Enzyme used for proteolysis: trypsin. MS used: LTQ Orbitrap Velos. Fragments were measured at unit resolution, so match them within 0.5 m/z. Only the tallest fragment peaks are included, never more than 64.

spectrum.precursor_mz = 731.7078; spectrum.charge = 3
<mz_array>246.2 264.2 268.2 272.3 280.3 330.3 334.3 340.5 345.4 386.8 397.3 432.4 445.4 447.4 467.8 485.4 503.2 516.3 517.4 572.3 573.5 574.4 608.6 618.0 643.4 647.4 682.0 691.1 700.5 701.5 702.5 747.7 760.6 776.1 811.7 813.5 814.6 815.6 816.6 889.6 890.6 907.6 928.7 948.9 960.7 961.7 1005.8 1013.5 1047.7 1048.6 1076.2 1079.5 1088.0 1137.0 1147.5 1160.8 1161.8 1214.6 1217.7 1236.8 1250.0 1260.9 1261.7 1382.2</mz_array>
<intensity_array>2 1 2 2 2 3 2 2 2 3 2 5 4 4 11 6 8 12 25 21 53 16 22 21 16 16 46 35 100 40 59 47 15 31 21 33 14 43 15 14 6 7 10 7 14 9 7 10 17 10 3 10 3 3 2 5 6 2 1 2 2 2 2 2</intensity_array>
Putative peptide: APELDRHDVLSFLGASYFR
Confidence: firm
Modified residues: none
Molecular formula: C100H149N27O29
Calculated monoisotopic mass: 2192.1015 Da
Error: +0.1 ppm
Bond coverage: 10 of 18
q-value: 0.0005
Stretches of unproven order: A1-E3, L4-D8, Y17-R19
Peak assignments:
- y3, 485.4
- y4, 572.3
- y5, 643.4
- y6, 700.5
- y7, 813.5
- y8, 960.7
- y9, 1047.7
- y10, 1160.8
- y16²⁺, 948.9
- b8²⁺, 467.8
- b9²⁺, 517.4
- b12²⁺, 691.1
- b13²⁺, 747.7
- b14²⁺, 776.1
- b15²⁺, 811.7
- b11-H2O²⁺, 608.6
- b12-H2O²⁺, 682.0
- y6 M+1, 701.5
- y7 M+1, 814.6
- y8 M+1, 961.7
- y9 M+1, 1048.6